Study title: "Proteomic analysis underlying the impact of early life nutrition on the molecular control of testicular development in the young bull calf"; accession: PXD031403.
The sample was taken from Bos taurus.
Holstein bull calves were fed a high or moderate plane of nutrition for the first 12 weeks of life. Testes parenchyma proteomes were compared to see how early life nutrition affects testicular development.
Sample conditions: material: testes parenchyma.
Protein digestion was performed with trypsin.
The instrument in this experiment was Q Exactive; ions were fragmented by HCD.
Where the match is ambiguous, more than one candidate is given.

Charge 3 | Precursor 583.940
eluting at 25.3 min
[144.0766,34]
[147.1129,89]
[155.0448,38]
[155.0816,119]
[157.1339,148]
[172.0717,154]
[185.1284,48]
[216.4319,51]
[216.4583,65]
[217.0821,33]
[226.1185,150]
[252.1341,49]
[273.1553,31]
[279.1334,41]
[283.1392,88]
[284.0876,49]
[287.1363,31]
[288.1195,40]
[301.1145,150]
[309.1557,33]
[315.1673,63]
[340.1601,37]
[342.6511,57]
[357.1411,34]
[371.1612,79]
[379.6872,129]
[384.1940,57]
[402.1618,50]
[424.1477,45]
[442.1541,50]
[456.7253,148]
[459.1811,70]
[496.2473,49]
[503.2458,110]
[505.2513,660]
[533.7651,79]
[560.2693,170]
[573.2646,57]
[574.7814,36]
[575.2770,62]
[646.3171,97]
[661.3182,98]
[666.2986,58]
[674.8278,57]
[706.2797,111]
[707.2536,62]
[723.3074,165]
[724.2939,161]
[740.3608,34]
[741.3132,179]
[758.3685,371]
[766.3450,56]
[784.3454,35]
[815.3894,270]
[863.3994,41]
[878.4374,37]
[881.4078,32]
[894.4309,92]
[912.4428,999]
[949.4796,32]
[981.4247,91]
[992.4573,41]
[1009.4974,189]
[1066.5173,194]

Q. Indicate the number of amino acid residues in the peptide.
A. Residue count: 19.

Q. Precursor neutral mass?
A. The neutral mass is 1748.798 Da, from (m/z − 1.00728) × 3.

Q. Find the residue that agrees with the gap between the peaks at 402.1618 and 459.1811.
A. For a gap of 57.0193, the match is glycine (G), with residue mass 57.0215.

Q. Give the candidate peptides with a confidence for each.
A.
1. NGETGPQGPPGPTGPSGDK [0.99]

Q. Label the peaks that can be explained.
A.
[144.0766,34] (a2)
[147.1129,89] (y1)
[155.0448,38] (b2-NH3)
[155.0816,119] (int(GP))
[157.1339,148] (?)
[172.0717,154] (b2)
[185.1284,48] (?)
[216.4319,51] (?)
[216.4583,65] (?)
[217.0821,33] (?)
[226.1185,150] (int(PQ))
[252.1341,49] (int(GPP))
[273.1553,31] (?)
[279.1334,41] (?)
[283.1392,88] (int(GPQ))
[284.0876,49] (b3-NH3)
[287.1363,31] (?)
[288.1195,40] (int(GET))
[301.1145,150] (b3)
[309.1557,33] (int(GPPG))
[315.1673,63] (?)
[340.1601,37] (int(GPQG))
[342.6511,57] (?)
[357.1411,34] (int(PSGD))
[371.1612,79] (?)
[379.6872,129] (y8^2)
[384.1940,57] (?)
[402.1618,50] (b4)
[424.1477,45] (?)
[442.1541,50] (b5-NH3)
[456.7253,148] (y10^2)
[459.1811,70] (b5)
[496.2473,49] (y11-H2O^2)
[503.2458,110] (y5)
[505.2513,660] (y11^2)
[533.7651,79] (y12^2)
[560.2693,170] (y6)
[573.2646,57] (?)
[574.7814,36] (?)
[575.2770,62] (?)
[646.3171,97] (y14^2)
[661.3182,98] (y7)
[666.2986,58] (?)
[674.8278,57] (y15^2)
[706.2797,111] (?)
[707.2536,62] (?)
[723.3074,165] (b8-H2O)
[724.2939,161] (b8-NH3)
[740.3608,34] (y8-H2O)
[741.3132,179] (b8)
[758.3685,371] (y8)
[766.3450,56] (?)
[784.3454,35] (?)
[815.3894,270] (y9)
[863.3994,41] (?)
[878.4374,37] (?)
[881.4078,32] (?)
[894.4309,92] (y10-H2O)
[912.4428,999] (y10)
[949.4796,32] (?)
[981.4247,91] (?)
[992.4573,41] (?)
[1009.4974,189] (y11)
[1066.5173,194] (y12)